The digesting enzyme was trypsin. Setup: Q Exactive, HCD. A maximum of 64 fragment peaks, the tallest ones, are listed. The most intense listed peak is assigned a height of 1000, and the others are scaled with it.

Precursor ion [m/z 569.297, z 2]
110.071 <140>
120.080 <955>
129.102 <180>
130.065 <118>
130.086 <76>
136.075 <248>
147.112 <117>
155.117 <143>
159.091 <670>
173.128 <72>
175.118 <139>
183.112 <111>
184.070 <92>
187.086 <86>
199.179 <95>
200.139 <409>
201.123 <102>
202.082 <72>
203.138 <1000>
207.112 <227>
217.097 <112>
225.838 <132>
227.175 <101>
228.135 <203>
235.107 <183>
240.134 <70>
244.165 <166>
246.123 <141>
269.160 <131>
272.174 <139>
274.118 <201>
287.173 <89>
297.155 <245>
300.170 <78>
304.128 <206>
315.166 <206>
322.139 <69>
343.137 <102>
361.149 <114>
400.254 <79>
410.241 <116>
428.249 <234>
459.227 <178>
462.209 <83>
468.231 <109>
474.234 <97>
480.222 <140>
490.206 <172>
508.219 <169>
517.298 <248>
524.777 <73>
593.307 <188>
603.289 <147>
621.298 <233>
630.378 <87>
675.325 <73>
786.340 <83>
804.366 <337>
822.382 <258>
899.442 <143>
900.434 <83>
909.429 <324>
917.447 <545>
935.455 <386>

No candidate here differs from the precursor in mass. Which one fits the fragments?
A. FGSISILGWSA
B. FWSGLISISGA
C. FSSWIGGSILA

Option C, FSSWIGGSILA.

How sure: very high, 99%
Fragment ions: y_2 203.138; F immonium 120.080; W immonium 159.091; b_9-H2O 917.447; b_9 935.455; b_8-H2O 804.366; b_8 822.382; y_6 517.298; b_5 621.298; a_2 207.112; b_3-H2O 304.128; internal IGGS 315.166; internal IGG 228.135; internal SW 274.118; a_5 593.307; b_2 235.107; b_4-H2O 490.206; b_4 508.219; b_5-H2O 603.289; internal SW-CO 246.123; a_4 480.222; internal WI-CO 272.174; internal SSW 361.149; b_2-H2O 217.097; internal SI-H2O 183.112; internal SSW-H2O 343.137; internal SI 201.123; internal IL 227.175; internal SSWI 474.234; internal IL-CO 199.179; internal GGS-H2O 184.070; y_7 630.378; internal WI 300.170; internal SI-CO 173.128; internal GGS 202.082; b_3 322.139